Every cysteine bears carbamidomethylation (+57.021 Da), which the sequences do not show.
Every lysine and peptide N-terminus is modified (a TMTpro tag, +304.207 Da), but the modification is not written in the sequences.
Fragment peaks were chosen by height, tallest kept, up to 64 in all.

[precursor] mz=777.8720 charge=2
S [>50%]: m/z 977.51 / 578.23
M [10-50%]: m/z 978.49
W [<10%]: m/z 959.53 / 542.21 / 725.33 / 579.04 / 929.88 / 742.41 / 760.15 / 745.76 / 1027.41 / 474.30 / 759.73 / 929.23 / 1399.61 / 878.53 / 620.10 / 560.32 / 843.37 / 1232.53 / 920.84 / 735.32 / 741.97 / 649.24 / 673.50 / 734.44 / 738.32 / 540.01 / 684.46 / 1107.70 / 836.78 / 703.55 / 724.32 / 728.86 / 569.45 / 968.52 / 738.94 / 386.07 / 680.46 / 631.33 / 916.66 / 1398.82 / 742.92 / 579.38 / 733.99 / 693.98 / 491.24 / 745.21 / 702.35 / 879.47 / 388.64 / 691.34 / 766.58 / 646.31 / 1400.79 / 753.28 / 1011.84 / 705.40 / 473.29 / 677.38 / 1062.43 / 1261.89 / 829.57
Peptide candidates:
- DASQATVPGCASS 65%
Measured neutral mass: 1553.729 Da
Peak assignments: 977.51: y10 or b7; 578.23: y6 or b3; 474.30: b2-NH3; 878.53: b6; 879.47: b6 iso1

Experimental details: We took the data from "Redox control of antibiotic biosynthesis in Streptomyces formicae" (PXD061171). The origin of the sample is Streptomyces formicae. Recorded for this sample: material: whole-cell biomass; medium: SFM agar; time: 5 days growth. The protein sample was treated with trypsin for digestion. The spectra come from Orbitrap Eclipse, and fragmentation was by CID. Fragment tolerance: 0.5 m/z.